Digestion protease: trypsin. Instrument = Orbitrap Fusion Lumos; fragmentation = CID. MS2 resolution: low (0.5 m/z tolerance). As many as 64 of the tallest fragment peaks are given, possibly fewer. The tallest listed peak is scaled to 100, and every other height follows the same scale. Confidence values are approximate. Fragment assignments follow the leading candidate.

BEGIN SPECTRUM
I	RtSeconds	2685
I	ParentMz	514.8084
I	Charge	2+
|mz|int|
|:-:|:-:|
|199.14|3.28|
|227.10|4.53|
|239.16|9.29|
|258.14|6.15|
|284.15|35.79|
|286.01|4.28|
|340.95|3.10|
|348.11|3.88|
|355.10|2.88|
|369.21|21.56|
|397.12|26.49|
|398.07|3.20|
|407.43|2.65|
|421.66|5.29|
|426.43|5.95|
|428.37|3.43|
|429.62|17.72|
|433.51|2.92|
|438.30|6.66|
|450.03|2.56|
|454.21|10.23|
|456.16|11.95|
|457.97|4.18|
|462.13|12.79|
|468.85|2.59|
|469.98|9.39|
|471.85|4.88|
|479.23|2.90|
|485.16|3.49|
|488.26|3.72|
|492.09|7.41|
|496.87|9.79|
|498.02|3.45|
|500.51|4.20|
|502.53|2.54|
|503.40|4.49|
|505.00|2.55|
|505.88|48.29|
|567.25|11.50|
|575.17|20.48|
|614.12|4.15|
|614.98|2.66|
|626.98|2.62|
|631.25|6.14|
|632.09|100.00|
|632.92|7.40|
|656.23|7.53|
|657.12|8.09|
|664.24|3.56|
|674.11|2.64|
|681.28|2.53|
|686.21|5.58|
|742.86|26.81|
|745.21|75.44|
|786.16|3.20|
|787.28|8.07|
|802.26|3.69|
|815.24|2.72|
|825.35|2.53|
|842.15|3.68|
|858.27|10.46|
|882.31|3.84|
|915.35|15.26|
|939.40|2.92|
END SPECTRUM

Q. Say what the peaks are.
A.
- y4, 348.11
- y5, 462.13
- y6, 575.17
- y7, 632.09
- y8, 745.21
- y9, 858.27
- y9^2, 429.62
- y10, 915.35
- b3, 284.15
- b4, 397.12
- b5, 454.21
- b6, 567.25
- b7, 681.28
- b9, 825.35
- b10, 882.31
- y7-H2O, 614.12
- b7-NH3, 664.24
- a4, 369.21
- prec-H2O^2, 505.88
- b4+i, 398.07
- y7+i, 632.92

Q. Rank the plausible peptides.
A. {"IGIIGLNGSGK": 0.99}

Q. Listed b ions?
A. b3, b4, b5, b6, b7, b9 and b10.